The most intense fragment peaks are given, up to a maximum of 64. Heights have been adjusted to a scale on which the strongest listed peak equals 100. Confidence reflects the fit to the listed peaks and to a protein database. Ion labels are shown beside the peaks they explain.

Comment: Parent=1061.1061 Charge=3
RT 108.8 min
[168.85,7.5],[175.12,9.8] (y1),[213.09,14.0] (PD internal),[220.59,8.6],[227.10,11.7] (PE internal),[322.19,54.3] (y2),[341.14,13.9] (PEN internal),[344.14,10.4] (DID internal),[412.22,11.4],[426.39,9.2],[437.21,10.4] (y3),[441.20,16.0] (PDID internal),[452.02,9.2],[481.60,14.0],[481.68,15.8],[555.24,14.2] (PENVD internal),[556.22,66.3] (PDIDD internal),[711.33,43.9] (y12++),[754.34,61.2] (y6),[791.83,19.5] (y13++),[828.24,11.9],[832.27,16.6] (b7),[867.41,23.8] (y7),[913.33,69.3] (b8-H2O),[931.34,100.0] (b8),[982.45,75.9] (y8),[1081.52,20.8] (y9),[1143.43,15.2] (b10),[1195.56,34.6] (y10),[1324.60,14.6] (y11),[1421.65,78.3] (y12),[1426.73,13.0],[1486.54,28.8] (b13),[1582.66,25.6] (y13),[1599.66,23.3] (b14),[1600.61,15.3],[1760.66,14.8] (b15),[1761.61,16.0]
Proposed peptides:
- DDFDHDSVPDIDDIC[Carboxymethyl]PENVDISETDFR (confidence 99%)
PTMs: carboxymethylation on C15
Elemental formula: C133H193N33O56S
Explained intensity: 87%
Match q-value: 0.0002
Protein match: Thrombospondin-1 (THBS1, P07996)
Location: 932-958
Organism: Homo sapiens
Precursor neutral mass: 3180.296 Da

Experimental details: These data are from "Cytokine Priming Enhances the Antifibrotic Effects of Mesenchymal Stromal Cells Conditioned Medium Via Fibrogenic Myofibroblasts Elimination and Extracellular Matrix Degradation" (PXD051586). Species: Homo sapiens. The sample: strain: adipose-derived mesenchymal stromal cells; material: conditioned medium; treatment: none (resting); extract: proteins retained on 3 kDa filter. For digestion, trypsin was used. The instrument used was Orbitrap Fusion.